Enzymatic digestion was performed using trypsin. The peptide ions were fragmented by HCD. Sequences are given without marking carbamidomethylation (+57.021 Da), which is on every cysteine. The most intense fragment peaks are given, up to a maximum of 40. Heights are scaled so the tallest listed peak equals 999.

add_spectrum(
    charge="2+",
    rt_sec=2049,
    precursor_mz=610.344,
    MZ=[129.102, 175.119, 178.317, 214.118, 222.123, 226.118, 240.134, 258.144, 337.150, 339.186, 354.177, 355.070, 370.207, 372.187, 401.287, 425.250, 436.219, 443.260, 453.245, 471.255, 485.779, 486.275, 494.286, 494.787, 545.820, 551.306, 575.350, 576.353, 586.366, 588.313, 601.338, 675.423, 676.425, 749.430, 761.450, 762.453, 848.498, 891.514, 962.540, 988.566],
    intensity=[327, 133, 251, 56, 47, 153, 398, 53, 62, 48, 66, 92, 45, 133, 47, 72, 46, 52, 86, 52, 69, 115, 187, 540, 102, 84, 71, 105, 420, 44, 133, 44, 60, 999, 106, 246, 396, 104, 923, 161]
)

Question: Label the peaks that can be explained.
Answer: 175.119 y1 +R | 401.287 y3 +IL | 586.366 y5 +GQ | 749.430 y6 +Y | 848.498 y7 +V | 962.540 y8 +N | 545.820 y9^2+ +K | 258.144 b2 +EK | 372.187 b3 +N | 471.255 b4 +V | 240.134 b2-H2O | 354.177 b3-H2O | 453.245 b4-H2O | 443.260 a4 | 601.338 prec-H2O^2+ | 214.118 internal NV

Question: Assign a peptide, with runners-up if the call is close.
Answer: EKNVYGQILR [very strong]

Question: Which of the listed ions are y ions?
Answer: y1, y3, y5, y6, y7, y8 and y9.

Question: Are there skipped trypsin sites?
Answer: 1 left uncut: after K2.

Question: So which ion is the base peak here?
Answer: The ion y6 gives the peak at m/z 749.430; it corresponds to the last 6 residues (YGQILR), charge 1+.